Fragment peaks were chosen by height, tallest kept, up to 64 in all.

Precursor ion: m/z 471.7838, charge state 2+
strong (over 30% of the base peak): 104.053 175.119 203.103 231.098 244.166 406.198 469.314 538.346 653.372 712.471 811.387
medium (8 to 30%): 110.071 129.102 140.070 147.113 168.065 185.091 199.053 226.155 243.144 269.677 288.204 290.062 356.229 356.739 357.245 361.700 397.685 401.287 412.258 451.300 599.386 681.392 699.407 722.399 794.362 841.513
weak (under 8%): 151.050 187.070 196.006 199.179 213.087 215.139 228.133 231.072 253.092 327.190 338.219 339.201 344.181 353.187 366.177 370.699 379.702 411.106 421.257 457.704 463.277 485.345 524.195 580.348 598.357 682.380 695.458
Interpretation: TELNKLPK
How sure: very high
Elemental formula: C42H75N11O13; Monoisotopic mass: 941.5546 Da; Share of listed intensity explained: 41%; Bond coverage: 7 of 7; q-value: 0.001; Order taken from the database: none
What each peak is: 129.102 y1-H2O, 147.113 y1, 203.103 a2, 213.087 b2-H2O, 226.155 y2-H2O, 231.098 b2, 244.166 y2, 344.181 b3, 356.229 internal LNK, 356.739 y6^2, 357.245 y3, 412.258 y7-H2O^2, 421.257 y7^2, 469.314 internal LNKL, 485.345 y4, 599.386 y5, 681.392 b6-H2O, 682.380 b6-NH3, 699.407 b6, 712.471 y6, 841.513 y7

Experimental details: The proteins had been digested by trypsin. Instrument | Orbitrap Fusion Lumos.